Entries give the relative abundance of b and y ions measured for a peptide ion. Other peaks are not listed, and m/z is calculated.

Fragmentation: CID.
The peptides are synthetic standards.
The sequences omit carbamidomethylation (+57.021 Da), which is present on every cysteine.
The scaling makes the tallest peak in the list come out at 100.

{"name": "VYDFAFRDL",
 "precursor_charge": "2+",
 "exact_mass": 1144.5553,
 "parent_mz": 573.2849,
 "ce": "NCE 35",
 "productMz": [883.431,550.298,621.336,768.404,378.166,263.139,596.271,403.230,899.441,507.738,525.234,247.129,743.340,1014.468,523.751,1046.494,442.219,450.224],
 "I": [100,78,49,39,34,33,29,24,24,22,17,14,13,9,6,5,3,1],
 "ann": ["y7","y4","y5","y6","b3","b2","b5","y3","b7","b8^2","b4","y2","b6","b8","y8^2","y8","y7^2","b7^2"]}

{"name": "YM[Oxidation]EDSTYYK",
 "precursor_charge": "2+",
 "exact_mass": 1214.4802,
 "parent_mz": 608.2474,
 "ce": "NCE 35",
 "productMz": [905.389,906.319,776.346,311.106,661.319,526.716,1052.424,310.176,555.176,440.149,473.239,574.287,1069.382,642.208,743.255,331.163,453.198],
 "I": [100,41,19,18,11,11,8,6,6,5,5,3,2,1,1,1,1],
 "ann": ["y7","b7","y6","b2","y5","y8^2","y8","y2","b4","b3","y3","y4","b8","b5","b6","y5^2","y7^2"]}

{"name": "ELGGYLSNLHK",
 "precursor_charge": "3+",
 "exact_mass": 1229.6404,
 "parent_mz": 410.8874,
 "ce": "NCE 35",
 "productMz": [494.764,356.211,437.743,466.253,299.669,300.155,357.177,256.153,397.256,598.331,243.134,147.113,199.132,511.299,542.775,551.306,284.172,520.240,633.324,720.356,711.415],
 "I": [100,22,15,12,7,7,1,1,1,1,1,1,1,1,1,1,1,1,1,1,1],
 "ann": ["y9^2","y6^2","y7^2","y8^2","y5^2","b3","b4","y4^2","y3","y5","b2","y1","y3^2","y4","b10^2","y10^2","y2","b5","b6","b7","y6"]}

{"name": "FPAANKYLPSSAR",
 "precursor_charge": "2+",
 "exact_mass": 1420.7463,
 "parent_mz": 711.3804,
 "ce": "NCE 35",
 "productMz": [793.420,517.273,637.846,630.357,629.341,1035.558,905.488,921.515,1106.595,1177.632,518.283,589.320,553.801,501.246,792.404,316.166,387.203,245.128,1247.642,1089.573,420.220,545.290,333.188,1274.685,1002.541,246.156,624.325,461.261,588.806,1176.605,396.706,315.174,315.682,397.214,453.248],
 "I": [100,75,61,56,34,32,30,29,24,19,19,17,15,11,8,6,6,5,4,3,2,2,2,2,2,2,2,1,1,1,1,1,1,1,1],
 "ann": ["y7","y5","y12^2","y6","b6","y9","b8","y8","y10","y11","y9^2","y11^2","y10^2","b5","b7","b3","b4","b2","b12","b10","y4","b10^2","y3","y12","b9","y2","b12^2","y8^2","b11^2","b11","b7^2","b6^2","y6^2","y7^2","b8^2"]}